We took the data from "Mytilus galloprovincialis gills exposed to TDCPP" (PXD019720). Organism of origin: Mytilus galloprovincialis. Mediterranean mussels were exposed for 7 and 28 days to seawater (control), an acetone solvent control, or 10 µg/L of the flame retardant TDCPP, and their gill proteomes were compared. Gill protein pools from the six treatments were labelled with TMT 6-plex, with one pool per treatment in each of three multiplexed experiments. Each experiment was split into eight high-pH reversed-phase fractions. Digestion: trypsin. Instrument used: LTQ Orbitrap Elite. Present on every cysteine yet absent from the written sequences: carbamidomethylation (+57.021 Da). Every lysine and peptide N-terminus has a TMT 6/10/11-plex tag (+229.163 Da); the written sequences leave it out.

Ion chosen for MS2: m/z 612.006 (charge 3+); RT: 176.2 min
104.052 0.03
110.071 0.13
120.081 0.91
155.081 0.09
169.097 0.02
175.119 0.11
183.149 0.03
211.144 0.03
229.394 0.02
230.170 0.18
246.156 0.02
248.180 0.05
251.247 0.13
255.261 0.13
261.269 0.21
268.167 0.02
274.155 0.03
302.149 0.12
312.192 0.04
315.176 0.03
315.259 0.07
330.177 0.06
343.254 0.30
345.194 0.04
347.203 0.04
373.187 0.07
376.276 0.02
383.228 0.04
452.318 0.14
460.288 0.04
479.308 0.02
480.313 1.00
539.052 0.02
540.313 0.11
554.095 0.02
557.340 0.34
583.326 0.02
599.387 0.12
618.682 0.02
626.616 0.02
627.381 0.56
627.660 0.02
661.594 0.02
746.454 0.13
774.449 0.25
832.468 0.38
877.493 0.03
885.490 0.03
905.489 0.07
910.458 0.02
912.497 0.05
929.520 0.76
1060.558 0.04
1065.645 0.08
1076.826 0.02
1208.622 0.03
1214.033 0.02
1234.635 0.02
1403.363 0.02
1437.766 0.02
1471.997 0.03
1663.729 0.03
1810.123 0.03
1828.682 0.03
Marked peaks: 175.119 -> y(1) +R | 246.156 -> y(2) +A | 347.203 -> y(3) +T | 460.288 -> y(4) +L | 557.340 -> y(5) +P | 832.468 -> y(8) +GFA | 929.520 -> y(9) +P | 1060.558 -> y(10) +M | 343.254 -> b(1) +L | 480.313 -> b(2) +H | 627.381 -> b(3) +F | 774.449 -> b(4) +F | 905.489 -> b(5) +M | 330.177 -> y(3)-NH3 | 540.313 -> y(5)-NH3 | 912.497 -> y(9)-NH3 | 315.259 -> a(1) | 452.318 -> a(2) | 599.387 -> a(3) | 746.454 -> a(4) | 877.493 -> a(5) | 155.081 -> internal PG | 169.097 -> internal AP | 183.149 -> internal PL-CO | 211.144 -> internal PL | 302.149 -> internal PGF | 312.192 -> internal PLT | 373.187 -> internal PGFA | 383.228 -> internal APLT | 583.326 -> internal PGFAPL | 104.052 -> imm(M) | 110.071 -> imm(H) | 120.081 -> imm(F) | 230.170 -> tag ion
Proposed sequence: LHFFMPGFAPLTAR
Posterior probability: 0.99
Other contenders: none close
Mods: only the fixed ones; Formula: C86[13C]4H133N20[15N]O18S; Explained intensity: 84%; Order not shown by the fragments: G7-A9